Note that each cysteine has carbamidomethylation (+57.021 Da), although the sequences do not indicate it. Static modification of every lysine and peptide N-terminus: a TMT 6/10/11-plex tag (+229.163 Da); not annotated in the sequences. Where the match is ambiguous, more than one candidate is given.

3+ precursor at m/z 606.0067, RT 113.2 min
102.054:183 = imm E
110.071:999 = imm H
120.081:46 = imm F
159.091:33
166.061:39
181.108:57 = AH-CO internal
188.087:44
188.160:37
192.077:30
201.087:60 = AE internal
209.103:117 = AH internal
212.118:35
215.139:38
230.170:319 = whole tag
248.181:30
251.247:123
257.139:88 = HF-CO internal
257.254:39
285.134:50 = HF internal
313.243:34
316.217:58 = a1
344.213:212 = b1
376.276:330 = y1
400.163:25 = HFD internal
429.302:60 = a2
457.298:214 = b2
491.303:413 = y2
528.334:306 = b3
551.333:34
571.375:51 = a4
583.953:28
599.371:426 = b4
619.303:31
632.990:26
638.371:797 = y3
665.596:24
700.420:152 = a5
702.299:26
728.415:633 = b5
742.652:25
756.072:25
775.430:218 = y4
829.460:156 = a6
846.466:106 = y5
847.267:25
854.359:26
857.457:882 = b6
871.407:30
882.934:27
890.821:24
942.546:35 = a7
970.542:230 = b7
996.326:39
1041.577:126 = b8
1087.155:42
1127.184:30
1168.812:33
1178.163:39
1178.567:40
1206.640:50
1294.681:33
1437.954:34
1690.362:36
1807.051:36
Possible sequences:
* NIAAEEIAHFDK (confidence 99%)
Mods: only the fixed ones
Molecular formula: C76[13C]8H132N18[15N]2O24
Mass error: +2.8 ppm
Intensity explained: 86%
Backbone bonds with an ion: 11 of 11
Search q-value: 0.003
Order taken from the database: none

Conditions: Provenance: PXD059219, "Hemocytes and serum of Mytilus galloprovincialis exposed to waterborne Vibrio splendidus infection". The origin of the sample is Mytilus galloprovincialis. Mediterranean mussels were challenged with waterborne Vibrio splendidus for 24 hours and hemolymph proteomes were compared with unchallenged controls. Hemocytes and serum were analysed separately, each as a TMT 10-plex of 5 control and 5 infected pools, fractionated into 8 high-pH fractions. Hemolymph pools centrifuged into hemocytes and serum; urea/thiourea/CHAPS lysis, acetone precipitation, TCEP/IAA, trypsin digestion; TMT-10plex labelling (5 control, 5 infected), high-pH reversed-phase fractionation into 8 fractions; nanoLC-MS/MS on LTQ-Orbitrap Elite. The proteins were cleaved with trypsin. Measurements were performed with LTQ Orbitrap Elite as the instrument.